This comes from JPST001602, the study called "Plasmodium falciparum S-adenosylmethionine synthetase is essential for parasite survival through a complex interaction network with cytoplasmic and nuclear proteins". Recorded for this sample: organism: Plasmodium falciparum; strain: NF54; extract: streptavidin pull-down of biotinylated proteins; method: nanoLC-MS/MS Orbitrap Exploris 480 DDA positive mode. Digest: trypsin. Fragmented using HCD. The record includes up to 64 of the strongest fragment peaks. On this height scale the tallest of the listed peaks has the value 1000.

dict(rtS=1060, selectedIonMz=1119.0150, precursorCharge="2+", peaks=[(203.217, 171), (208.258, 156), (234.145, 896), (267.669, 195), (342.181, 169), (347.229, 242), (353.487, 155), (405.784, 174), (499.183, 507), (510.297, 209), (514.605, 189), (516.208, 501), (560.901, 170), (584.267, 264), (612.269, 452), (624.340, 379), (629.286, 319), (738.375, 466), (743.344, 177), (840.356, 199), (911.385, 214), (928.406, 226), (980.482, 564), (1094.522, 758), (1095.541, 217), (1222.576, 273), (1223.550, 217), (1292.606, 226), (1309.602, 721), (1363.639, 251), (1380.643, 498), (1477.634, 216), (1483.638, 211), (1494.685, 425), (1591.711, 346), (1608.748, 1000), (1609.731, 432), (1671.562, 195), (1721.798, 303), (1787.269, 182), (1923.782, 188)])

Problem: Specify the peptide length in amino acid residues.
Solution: 20 residues long.

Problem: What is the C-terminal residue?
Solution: K, lysine.

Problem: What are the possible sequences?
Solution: ADTNNINNASQNNQNNYISK
Confidence: firm, 99%
Close rivals: none found

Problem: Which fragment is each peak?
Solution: y(14) = 1608.748 | y(2) = 234.145 | y(9) = 1094.522 | y(11) = 1309.602 | y(8) = 980.482 | b(5)-NH3 = 499.183 | b(5) = 516.208 | y(12) = 1380.643 | y(6) = 738.375 | b(6)-NH3 = 612.269 | y(13) = 1494.685 | y(5) = 624.340 | y(14)-NH3 = 1591.711 | b(6) = 629.286 | y(15) = 1721.798 | y(10) = 1222.576 | y(12)-NH3 = 1363.639 | y(3) = 347.229 | y(11)-NH3 = 1292.606 | b(9) = 928.406 | b(9)-NH3 = 911.385 | y(4) = 510.297 | b(8)-NH3 = 840.356 | b(7) = 743.344

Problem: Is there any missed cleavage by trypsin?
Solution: No missed sites.